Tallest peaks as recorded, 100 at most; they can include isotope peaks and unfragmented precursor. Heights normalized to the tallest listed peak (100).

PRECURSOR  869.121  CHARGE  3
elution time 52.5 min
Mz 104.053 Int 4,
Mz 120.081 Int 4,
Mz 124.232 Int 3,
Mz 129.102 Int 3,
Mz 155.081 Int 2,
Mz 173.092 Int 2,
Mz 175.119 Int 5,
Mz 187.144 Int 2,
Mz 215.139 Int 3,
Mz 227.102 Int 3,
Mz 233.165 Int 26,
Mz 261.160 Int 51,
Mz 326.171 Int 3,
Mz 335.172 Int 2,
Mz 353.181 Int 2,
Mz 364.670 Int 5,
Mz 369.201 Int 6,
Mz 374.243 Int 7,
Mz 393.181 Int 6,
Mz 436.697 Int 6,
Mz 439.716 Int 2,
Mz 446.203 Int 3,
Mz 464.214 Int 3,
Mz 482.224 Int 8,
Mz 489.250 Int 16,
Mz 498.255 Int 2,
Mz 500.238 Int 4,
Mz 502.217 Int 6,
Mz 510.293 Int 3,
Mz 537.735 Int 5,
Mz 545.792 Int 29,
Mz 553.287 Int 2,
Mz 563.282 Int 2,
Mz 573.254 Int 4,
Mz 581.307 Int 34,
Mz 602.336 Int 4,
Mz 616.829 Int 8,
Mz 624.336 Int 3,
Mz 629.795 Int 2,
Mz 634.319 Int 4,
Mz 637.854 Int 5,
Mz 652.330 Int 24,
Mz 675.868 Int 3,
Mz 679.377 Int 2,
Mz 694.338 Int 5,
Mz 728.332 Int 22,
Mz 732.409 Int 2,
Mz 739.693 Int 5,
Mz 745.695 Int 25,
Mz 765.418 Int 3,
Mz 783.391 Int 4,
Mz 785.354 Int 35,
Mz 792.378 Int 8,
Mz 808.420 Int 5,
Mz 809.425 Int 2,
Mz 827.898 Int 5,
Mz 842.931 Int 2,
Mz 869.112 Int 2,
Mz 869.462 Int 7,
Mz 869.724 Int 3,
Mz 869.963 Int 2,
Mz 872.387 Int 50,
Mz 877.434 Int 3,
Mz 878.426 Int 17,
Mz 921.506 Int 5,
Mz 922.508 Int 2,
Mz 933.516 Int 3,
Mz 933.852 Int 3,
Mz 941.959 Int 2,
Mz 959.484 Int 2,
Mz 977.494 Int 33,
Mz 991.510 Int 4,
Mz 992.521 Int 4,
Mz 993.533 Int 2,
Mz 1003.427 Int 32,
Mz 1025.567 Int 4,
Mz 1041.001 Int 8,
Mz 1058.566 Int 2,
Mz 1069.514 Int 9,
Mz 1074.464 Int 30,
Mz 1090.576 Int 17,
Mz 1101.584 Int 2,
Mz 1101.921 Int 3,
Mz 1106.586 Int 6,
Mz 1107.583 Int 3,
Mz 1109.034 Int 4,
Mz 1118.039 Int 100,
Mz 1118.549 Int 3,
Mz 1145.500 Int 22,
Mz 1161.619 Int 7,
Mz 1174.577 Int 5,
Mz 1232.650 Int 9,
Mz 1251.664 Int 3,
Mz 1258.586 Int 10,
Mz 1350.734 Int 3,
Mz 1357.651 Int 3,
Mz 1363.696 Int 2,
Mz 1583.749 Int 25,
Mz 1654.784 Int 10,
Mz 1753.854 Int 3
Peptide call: ITITAEGKDEQEALNALEDLIYR (90%)
Chemical formula: C113H185N29O41
Calculated monoisotopic mass: 2604.3283 Da
Share of listed intensity explained: 4%
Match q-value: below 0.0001
Precursor neutral mass: 2604.341 Da
Residues the ladder does not order: I1-T2, I3-L14, N15-A16, D19-Y22
Assignments: 175.119 (y1), 187.144 (a2), 215.139 (b2), 679.377 (y5), 808.420 (y6), 809.425 (y6 13C), 842.931 (b16 2+), 869.112 (prec 3+), 921.506 (y7), 922.508 (y7 13C), 1106.586 (y9), 1107.583 (y9 13C)
Likely interfering peptide: LFIPGPTEVAPEVLAAMSGPMMGHR [z=3] - 261.160 (b2), 369.201 (y3), 374.243 (b3), 500.238 (y4), 728.332 (y6), 785.354 (y7), 872.387 (y8), 1003.427 (y9), 1025.567 (b10), 1074.464 (y10), 1145.500 (y11), 1251.664 (b12), 1258.586 (y12), 1350.734 (b13), 1357.651 (y13), 1583.749 (y15), 1654.784 (y16), 1753.854 (y17)

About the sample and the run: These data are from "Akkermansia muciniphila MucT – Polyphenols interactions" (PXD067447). Species of origin: Akkermansia muciniphila ATCC BAA-835. Experimental condition: strain: MucT (ATCC BAA-835); material: cells; medium: basal medium; treatment: vehicle control; time: 12 h. Proteolysis: trypsin. The spectra come from Orbitrap Exploris 480, and fragmentation was by HCD.